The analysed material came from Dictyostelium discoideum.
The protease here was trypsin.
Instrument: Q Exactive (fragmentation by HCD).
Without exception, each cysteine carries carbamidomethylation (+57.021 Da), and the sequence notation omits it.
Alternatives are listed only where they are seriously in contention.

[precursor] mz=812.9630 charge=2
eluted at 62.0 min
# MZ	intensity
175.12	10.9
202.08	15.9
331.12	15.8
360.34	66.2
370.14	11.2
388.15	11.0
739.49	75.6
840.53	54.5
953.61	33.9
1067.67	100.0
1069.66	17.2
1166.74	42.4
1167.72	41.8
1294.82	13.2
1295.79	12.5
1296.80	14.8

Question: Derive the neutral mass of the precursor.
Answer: Mass (neutral) 1623.911 Da, computed as (m/z − 1.00728) × 2.

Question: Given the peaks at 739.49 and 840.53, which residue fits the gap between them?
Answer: The gap amounts to 101.04; the matching residue is threonine (T) at residue mass 101.05.

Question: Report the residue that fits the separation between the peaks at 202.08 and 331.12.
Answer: A residue mass of 129.04, that of glutamate (E), matches the observed gap of 129.04.

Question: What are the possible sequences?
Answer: NSEGAVNLTPVLAALR
Reliability: 99%
Alternative assignments: none

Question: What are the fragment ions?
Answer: 1067.67: y10, 739.49: y7, 840.53: y8, 1166.74: y11, 953.61: y9, 202.08: b2, 331.12: b3, 370.14: b4-H2O, 388.15: b4, 175.12: y1

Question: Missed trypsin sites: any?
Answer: Missed sites: 0.

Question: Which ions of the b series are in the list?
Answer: b2, b3 and b4.

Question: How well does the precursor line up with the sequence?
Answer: The error is +10.5 ppm, given a calculated m/z of 812.9545.

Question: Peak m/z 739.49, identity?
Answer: m/z 739.49 is due to y7, that is, the last 7 residues (PVLAALR), charge 1+.